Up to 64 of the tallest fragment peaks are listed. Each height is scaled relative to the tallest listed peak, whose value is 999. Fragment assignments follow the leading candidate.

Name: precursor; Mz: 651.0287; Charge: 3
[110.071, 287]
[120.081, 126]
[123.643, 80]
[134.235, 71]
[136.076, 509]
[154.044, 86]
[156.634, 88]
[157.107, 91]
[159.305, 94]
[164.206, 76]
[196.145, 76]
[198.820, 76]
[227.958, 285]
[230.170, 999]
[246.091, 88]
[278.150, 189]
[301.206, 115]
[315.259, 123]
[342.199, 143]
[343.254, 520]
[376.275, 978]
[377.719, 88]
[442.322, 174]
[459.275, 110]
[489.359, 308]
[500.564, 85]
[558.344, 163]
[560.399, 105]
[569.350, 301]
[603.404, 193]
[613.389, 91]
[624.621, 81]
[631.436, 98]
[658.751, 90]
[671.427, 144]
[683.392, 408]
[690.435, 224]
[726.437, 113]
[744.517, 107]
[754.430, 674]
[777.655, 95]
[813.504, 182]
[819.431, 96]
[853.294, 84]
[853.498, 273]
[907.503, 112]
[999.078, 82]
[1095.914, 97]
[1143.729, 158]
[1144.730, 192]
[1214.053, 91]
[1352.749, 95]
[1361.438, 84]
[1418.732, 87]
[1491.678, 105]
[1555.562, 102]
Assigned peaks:
376.275 y1
489.359 y2
603.404 y3
690.435 y4
343.254 b1
569.350 b3
683.392 b4
754.430 b5
853.498 b6
315.259 a1
726.437 a5
246.091 int MN
136.076 Imm-Y
230.170 tag ion
Putative IDs:
- (+229.16)-LPENAVMNYSNLK(+229.16) - 99%
Mods: a TMT 6/10/11-plex tag on the N-terminus and a TMT 6/10/11-plex tag on K13
Calculated monoisotopic mass: 1950.0650 Da
Precursor error: -0.4 ppm
Matched intensity: 54%
Bonds covered: 9 of 12
Precursor neutral mass: 1950.064 Da

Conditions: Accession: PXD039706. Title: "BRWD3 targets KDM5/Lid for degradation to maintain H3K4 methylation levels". Taxon: Drosophila melanogaster. Recorded for this sample: material: embryos; time: 18-24 h after egg laying; extract: anti-HA immunoprecipitation; mixed conditions: BRWD3-HA IP and Oregon-R control IP, 3 replicates each. The peptides come from proteins digested with trypsin. Mass spectrometer: Orbitrap Fusion. Fragmentation method: HCD.